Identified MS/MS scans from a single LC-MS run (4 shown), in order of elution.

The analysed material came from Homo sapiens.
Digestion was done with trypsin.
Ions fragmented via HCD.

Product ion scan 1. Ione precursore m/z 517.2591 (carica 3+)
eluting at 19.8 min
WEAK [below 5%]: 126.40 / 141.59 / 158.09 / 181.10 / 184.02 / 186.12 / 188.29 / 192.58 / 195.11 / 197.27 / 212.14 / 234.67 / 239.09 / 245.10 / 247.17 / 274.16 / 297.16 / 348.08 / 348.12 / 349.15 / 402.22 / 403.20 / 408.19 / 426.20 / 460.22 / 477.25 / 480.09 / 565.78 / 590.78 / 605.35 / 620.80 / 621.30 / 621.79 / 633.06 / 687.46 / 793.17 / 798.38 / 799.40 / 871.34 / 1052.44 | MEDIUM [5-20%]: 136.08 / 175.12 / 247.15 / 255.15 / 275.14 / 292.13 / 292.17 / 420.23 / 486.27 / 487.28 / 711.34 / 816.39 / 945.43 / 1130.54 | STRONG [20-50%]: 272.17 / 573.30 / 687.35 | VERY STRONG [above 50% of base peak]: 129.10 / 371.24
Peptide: KYQGKEENSDVPR
Estimated confidence: very strong, 99%
Runners-up: none
Formula: C65H104N20O24
Measured neutral mass: 1548.755 Da
Annotation: 136.08: Imm-Y, 158.09: y1-NH3, 175.12: y1, 186.12: y3^2+, 255.15: y2-NH3, 272.17: y2, 274.16: b2-H2O, 275.14: b2-NH3, 292.13: internal YQ, 292.17: b2, 349.15: internal YQG, 371.24: y3, 402.22: b3-H2O, 403.20: b3-NH3, 420.23: b3, 460.22: b4-NH3, 477.25: b4, 486.27: y4, 565.78: y10^2+, 573.30: y5, 605.35: b5, 620.80: y11-H2O^2+, 621.30: y11-NH3^2+, 687.35: y6, 711.34: y12^2+, 798.38: y7-H2O, 816.39: y7, 945.43: y8, 1130.54: y10

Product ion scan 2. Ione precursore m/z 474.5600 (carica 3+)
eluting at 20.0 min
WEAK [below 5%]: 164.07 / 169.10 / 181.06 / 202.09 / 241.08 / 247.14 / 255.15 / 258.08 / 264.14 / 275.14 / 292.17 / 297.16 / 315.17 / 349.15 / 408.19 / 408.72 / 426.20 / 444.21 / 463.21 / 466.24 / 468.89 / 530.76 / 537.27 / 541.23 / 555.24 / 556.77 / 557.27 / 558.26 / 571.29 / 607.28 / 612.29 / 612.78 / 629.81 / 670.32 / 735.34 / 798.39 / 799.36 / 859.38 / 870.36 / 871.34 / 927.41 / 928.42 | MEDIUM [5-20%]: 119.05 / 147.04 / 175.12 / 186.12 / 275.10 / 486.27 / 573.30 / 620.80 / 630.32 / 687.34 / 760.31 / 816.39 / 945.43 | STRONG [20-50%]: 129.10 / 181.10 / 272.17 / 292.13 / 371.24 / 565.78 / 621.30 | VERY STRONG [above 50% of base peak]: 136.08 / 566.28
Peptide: YQGKEENSDVPR
Estimated confidence: very strong, 99%
Runners-up: none
Formula: C59H92N18O23
Measured neutral mass: 1420.658 Da
Annotation: 136.08: Imm-Y, 175.12: y1, 186.12: y3^2+, 255.15: y2-NH3, 264.14: a2, 272.17: y2, 275.10: b2-NH3, 292.13: b2, 297.16: internal GKE-H2O, 315.17: internal GKE, 349.15: b3, 371.24: y3, 444.21: internal GKEE, 468.89: prec-NH3^3+, 486.27: y4, 537.27: y9^2+, 556.77: y10-H2O^2+, 557.27: y10-NH3^2+, 565.78: y10^2+, 566.28: y10^2+ iso1, 573.30: y5, 620.80: y11-H2O^2+, 621.30: y11-NH3^2+, 629.81: y11^2+, 670.32: y6-NH3, 687.34: y6, 735.34: b6, 799.36: y7-NH3, 816.39: y7, 927.41: y8-H2O, 945.43: y8

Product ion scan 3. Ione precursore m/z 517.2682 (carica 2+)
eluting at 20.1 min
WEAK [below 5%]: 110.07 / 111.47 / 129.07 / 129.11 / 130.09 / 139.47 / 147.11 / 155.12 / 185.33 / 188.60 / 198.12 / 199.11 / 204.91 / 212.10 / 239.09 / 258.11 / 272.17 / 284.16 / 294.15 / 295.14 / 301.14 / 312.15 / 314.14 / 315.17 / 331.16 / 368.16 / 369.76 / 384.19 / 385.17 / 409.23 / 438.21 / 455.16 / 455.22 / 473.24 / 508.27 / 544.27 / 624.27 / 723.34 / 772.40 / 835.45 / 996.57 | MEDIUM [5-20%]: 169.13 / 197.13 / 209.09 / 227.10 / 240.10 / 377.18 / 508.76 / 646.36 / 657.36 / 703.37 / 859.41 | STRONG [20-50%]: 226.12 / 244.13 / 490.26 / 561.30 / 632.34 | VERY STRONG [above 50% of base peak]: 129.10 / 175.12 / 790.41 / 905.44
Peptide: KDSAAALSDR
Estimated confidence: very strong, 99%
Runners-up: none
Formula: C41H72N14O17
Measured neutral mass: 1032.522 Da
Annotation: 129.11: Imm-R, 175.12: y1, 226.12: b2-H2O, 227.10: b2-NH3, 244.13: b2, 314.14: b3-NH3, 331.16: b3, 377.18: y3, 384.19: b4-H2O, 385.17: b4-NH3, 455.22: b5-H2O, 473.24: b5, 490.26: y4, 508.27: prec-H2O^2+, 508.76: prec-NH3^2+, 544.27: b6, 561.30: y5, 632.34: y6, 657.36: b7, 703.37: y7, 772.40: y8-H2O, 790.41: y8, 859.41: b9, 905.44: y9

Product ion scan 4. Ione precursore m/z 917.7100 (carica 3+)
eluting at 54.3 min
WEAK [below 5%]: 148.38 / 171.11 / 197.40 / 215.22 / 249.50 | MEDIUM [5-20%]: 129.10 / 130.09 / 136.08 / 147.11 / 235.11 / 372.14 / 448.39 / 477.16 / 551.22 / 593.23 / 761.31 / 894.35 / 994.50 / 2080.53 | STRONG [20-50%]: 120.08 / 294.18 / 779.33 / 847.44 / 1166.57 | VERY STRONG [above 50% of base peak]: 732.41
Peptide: YDSGQDLDEEGMNMGDFDPNNIFK
Estimated confidence: strong, 90%
Runners-up: none
Formula: C116H167N29O45S2
Measured neutral mass: 2750.108 Da
Annotation: 120.08: Imm-F, 129.10: y1-H2O, 130.09: y1-NH3, 136.08: Imm-Y, 147.11: y1, 294.18: y2, 551.22: b5, 732.41: y6, 761.31: b7-H2O, 779.33: b7, 847.44: y7, 894.35: b8, 994.50: y8, 1166.57: y10